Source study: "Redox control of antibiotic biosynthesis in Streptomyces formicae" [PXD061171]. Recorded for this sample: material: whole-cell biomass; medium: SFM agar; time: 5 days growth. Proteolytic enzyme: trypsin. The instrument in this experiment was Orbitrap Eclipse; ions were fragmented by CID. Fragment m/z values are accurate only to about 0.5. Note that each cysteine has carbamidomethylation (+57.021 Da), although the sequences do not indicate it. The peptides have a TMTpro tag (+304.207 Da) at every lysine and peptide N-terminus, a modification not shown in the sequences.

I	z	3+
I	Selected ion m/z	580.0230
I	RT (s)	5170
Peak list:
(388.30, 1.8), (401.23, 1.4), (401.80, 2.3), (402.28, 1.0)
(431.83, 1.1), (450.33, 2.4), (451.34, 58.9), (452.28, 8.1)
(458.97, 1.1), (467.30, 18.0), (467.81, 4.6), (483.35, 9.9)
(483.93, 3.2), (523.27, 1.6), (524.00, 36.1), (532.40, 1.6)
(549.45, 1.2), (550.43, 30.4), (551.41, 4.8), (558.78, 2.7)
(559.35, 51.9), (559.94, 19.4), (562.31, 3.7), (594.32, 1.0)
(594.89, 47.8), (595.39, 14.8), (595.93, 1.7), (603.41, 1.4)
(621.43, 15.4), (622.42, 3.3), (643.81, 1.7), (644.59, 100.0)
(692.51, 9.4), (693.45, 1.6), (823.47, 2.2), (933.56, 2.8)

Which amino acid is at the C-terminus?
K (lysine).

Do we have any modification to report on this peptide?
None to report.

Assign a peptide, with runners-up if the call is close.
VCALNALAAVK
Chance of being right: 0.99

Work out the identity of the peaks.
y1 (451.34); y2 (550.43); y3 (621.43); y4 (692.51); b6 (933.56); b6++ (467.30); b7++ (524.00); b8++ (559.35); b9++ (594.89); b10++ (644.59); y1 13C (452.28); y2 13C (551.41); y3 13C (622.42); y4 13C (693.45)